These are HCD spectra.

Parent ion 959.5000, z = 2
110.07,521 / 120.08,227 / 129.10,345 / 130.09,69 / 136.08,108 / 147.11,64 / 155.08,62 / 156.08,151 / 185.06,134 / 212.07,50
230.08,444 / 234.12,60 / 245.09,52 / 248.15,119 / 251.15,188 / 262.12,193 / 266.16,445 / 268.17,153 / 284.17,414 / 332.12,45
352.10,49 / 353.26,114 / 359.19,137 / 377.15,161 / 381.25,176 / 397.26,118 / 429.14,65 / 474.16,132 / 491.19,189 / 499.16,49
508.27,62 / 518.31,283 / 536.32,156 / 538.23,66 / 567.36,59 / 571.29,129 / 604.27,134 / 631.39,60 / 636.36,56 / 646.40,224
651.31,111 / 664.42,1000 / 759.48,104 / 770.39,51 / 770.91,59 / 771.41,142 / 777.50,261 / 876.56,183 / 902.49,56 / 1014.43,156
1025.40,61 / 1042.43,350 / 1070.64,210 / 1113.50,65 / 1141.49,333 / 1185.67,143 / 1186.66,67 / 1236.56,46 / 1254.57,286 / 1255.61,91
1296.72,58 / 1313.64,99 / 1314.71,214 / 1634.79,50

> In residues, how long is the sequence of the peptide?
Residue count: 17.

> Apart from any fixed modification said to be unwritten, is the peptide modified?
No modification to report.

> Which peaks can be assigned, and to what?
147.11  y1 +K
284.17  y2 +H
397.26  y3 +I
567.36  y5 +GL
664.42  y6 +P
777.50  y7 +L
876.56  y8 +V
1070.64  y10 +GH
1185.67  y11 +D
1314.71  y12 +E
230.08  b2 +DN
377.15  b3 +F
491.19  b4 +N
604.27  b5 +I
1042.43  b9
1141.49  b10 +V
1254.57  b11 +L
129.10  y1-H2O
130.09  y1-NH3
266.16  y2-H2O
1296.72  y12-H2O
212.07  b2-H2O
474.16  b4-NH3
1025.40  b9-NH3
1236.56  b11-H2O
1014.43  a9
155.08  internal PG
234.12  internal NF-CO
251.15  internal IH
262.12  internal NF
268.17  internal LPG
381.25  internal LPGL
518.31  internal PGLIH
110.07  immonium H
120.08  immonium F

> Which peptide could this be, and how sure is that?
DNFNIEDGHVLPGLIHK
Probability: 0.99

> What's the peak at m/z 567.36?
m/z 567.36: y5, the last 5 residues (GLIHK), charge 1+.

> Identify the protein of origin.
GDP-L-fucose synthase (GFUS, Q13630), residues 178 to 194.